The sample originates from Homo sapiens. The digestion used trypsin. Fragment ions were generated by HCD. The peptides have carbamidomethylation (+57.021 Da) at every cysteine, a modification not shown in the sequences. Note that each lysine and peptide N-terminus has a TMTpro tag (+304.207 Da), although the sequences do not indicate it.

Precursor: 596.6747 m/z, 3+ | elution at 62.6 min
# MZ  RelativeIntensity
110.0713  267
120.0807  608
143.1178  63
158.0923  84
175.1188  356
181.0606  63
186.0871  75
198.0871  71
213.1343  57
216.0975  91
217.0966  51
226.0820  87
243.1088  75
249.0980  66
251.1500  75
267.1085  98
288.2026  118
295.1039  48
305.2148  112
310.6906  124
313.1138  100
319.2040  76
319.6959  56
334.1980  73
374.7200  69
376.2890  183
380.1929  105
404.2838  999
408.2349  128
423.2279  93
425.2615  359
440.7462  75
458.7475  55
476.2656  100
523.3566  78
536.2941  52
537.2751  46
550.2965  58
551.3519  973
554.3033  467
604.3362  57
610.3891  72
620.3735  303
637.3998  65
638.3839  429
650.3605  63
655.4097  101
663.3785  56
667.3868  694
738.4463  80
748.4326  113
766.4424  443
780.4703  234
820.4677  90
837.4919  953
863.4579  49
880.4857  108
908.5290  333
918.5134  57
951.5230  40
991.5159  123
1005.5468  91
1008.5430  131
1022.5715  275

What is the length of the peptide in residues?
Residues: 13.

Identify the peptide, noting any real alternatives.
VFSQNAGLLEHLR
ID confidence: secure, 99%

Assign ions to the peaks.
175.1188 y1, 288.2026 y2, 425.2615 y3, 213.1343 y3²⁺, 554.3033 y4, 667.3868 y5, 334.1980 y5²⁺, 780.4703 y6, 837.4919 y7, 908.5290 y8, 1022.5715 y9, 404.2838 b1, 551.3519 b2, 638.3839 b3, 766.4424 b4, 880.4857 b5, 951.5230 b6, 1008.5430 b7, 158.0923 y1-NH3, 408.2349 y3-NH3, 536.2941 y4-H2O, 537.2751 y4-NH3, 650.3605 y5-NH3, 820.4677 y7-NH3, 1005.5468 y9-NH3, 620.3735 b3-H2O, 748.4326 b4-H2O, 863.4579 b5-NH3, 991.5159 b7-NH3, 376.2890 a1, 523.3566 a2, 610.3891 a3, 738.4463 a4, 186.0871 NA internal, 198.0871 SQ-H2O internal, 216.0975 SQ internal, 243.1088 QN internal, 249.0980 EH-H2O internal, 251.1500 HL internal, 267.1085 EH internal, 380.1929 LEH internal, 110.0713 immonium H, 120.0807 immonium F, 305.2148 whole tag

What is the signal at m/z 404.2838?
Ion: b1. m/z: 404.2838. Corresponds to the first residue (V), charge 1+.

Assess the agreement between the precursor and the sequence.
The expected m/z is 596.6744, making the error +0.5 ppm.